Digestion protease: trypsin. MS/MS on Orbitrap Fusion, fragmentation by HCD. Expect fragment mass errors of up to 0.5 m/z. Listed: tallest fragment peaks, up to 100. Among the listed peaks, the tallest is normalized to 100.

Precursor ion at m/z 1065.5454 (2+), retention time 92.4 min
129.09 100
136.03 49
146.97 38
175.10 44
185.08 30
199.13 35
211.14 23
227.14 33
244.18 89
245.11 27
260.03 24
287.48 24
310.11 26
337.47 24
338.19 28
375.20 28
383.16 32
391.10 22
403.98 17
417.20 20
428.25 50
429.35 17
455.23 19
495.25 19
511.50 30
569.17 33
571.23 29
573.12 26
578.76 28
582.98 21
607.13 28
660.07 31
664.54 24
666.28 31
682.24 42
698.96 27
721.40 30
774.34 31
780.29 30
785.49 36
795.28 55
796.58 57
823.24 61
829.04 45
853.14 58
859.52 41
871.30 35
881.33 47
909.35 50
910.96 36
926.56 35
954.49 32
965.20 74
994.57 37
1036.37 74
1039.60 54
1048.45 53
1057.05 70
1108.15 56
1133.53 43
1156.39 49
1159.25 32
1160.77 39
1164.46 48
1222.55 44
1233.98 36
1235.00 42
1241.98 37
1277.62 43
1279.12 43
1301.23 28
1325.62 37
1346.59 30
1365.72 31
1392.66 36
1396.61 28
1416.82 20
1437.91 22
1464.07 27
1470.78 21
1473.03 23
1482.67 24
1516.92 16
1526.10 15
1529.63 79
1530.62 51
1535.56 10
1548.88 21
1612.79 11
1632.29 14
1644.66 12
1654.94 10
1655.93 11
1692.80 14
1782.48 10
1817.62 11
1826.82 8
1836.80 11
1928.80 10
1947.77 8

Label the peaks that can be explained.
175.10 [y1+ +R] | 338.19 [y2+ +Y] | 682.24 [y5+ +SQE] | 795.28 [y6+ +I] | 1036.37 [y8+ +QI] | 1164.46 [y9+ +Q] | 1277.62 [y10+ +L] | 1392.66 [y11+ +D] | 1529.63 [y12+ +H] | 185.08 [b2+ +AL] | 853.14 [b8+] | 1222.55 [b11+ +LQQ] | 1535.56 [b14+ +IIS] | 1928.80 [y16-NH3+] | 244.18 [a3+] | 573.12 [a6+] | 582.98 [y9++ or b6-H2O+] | 136.03 [Y immonium] | 1530.62 [y12+ isotope]

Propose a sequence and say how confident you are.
{"ALSSEIHDLQQIISQEYR": "99%"}

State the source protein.
Kinetochore protein Nuf2-A (nuf2-a, Q8AWF4), residues 182 to 199 (shared; other genes: 2).